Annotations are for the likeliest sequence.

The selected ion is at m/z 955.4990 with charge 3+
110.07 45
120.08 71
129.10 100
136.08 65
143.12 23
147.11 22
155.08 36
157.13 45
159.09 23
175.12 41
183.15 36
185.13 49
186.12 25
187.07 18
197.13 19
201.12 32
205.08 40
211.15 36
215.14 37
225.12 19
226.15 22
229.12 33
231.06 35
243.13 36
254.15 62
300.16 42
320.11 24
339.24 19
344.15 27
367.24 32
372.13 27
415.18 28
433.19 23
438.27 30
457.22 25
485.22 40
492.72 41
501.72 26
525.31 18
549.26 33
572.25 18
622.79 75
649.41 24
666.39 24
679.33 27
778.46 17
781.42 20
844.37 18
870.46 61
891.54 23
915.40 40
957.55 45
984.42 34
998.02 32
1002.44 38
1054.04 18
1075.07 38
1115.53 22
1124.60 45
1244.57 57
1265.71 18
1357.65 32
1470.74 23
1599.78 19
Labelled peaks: y2 205.08, y3 320.11, y4 433.19, y9 870.46, y13 1265.71, b3 372.13, b4 485.22, b5 572.25, b9 844.37, b10 915.40, b11 1002.44, b11(2+) 501.72, b12 1115.53, b13 1244.57, b13(2+) 622.79, b14 1357.65, b14(2+) 679.33, b15 1470.74, b16 1599.78, b20(2+) 998.02, b22(2+) 1075.07, b23(2+) 1124.60, y2-H2O 187.07, y4-H2O 415.18, b11-H2O 984.42, b11-H2O(2+) 492.72, b12-H2O(2+) 549.26, a4 457.22, int(PG) 155.08, int(LA-CO) 157.13, int(PL-CO) 183.15, int(LA) 185.13, int(GK) 186.12, int(IS) 201.12, int(PL) 211.15, int(LE-CO) 215.14, int(LE-H2O) 225.12, int(KP) 226.15, int(LD) 229.12, int(DD) 231.06, int(LE) 243.13, int(PGV) 254.15, int(LEG) 300.16, int(LDD) 344.15, int(LPGV) 367.24, int(PGVLA) 438.27, H immonium 110.07
First choice: M(ox)SHISTGGGASLELLEGKPLPGVLALDDA, near certain, 99%
Modified residues: oxidation on M1 | Elemental formula: C124H206N32O43S | Precursor mass error: +4.0 ppm | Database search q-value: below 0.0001 | Order not fixed by the main ion series: M1-H3, T6-G9, G17-L20, P21-G22, L24-A25, D28-A29

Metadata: The protease used was trypsin. Precursors were fragmented using HCD.